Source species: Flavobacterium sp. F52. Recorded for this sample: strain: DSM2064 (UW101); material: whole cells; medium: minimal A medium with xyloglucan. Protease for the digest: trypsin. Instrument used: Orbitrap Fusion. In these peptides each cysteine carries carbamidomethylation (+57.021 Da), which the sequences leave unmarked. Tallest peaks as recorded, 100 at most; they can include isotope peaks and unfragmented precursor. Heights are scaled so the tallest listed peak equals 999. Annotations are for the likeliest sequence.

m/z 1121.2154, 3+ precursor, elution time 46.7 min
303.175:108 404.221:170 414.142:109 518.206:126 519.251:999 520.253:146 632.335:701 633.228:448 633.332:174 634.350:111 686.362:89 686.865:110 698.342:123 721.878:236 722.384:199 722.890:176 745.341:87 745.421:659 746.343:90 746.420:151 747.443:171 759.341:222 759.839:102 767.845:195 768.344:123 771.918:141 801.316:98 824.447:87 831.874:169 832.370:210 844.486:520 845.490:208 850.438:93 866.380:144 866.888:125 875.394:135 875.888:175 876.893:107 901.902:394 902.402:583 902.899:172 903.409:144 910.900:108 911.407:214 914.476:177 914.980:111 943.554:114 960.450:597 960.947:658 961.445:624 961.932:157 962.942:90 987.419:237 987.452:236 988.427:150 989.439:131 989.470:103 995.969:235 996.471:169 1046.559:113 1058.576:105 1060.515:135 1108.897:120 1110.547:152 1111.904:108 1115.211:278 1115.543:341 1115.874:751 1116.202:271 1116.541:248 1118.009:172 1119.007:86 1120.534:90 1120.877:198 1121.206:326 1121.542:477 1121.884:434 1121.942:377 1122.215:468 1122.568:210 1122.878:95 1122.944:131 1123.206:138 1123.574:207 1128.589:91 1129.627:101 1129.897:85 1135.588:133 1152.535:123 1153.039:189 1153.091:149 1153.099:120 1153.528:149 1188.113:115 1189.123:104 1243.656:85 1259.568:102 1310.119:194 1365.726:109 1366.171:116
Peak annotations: 303.175 y3, 404.221 y4, 519.251 y5, 632.335 y6, 745.421 y7, 844.486 y8, 943.554 y9, 1058.576 y10, 1129.627 y11, 1243.656 y12, 686.362 y13^2+, 721.878 y14^2+, 850.438 y17^2+, 914.476 y18^2+, 1188.113 y23^2+, 518.206 b5, 633.228 b6, 801.316 b8, 987.419 b10, 414.142 b4-NH3, 1115.211 prec-H2O^3+, 1121.206 prec^3+, 520.253 y5 M+1, 686.865 y13^2+ M+1, 722.384 y14^2+ M+1, 722.890 y14^2+ M+2, 746.420 y7 M+1, 845.490 y8 M+1, 914.980 y18^2+ M+1, 988.427 b10 M+1, 989.439 b10 M+2, 1115.543 prec-H2O^3+ M+1, 1115.874 prec-H2O^3+ M+2, 1116.202 prec-H2O^3+ M+3, 1121.542 prec^3+ M+1, 1121.884 prec^3+ M+2, 1122.215 prec^3+ M+3
Best candidate: QNMGSDPASVAFDTLQSAVAQNADVVIIDTAGR
Estimated confidence: confident, 98%
Chemical formula: C141H229N41O52S; Calculated mass: 3360.6256 Da; Precursor error: -0.4 ppm; Share of listed intensity explained: 47%; Cleavages seen: 18 of 32; Neutral mass: 3360.624 Da; Residues whose order the peaks leave open: Q1-S5, P7-A8, S9-V10, A11-L15, S17-V19, A31-R33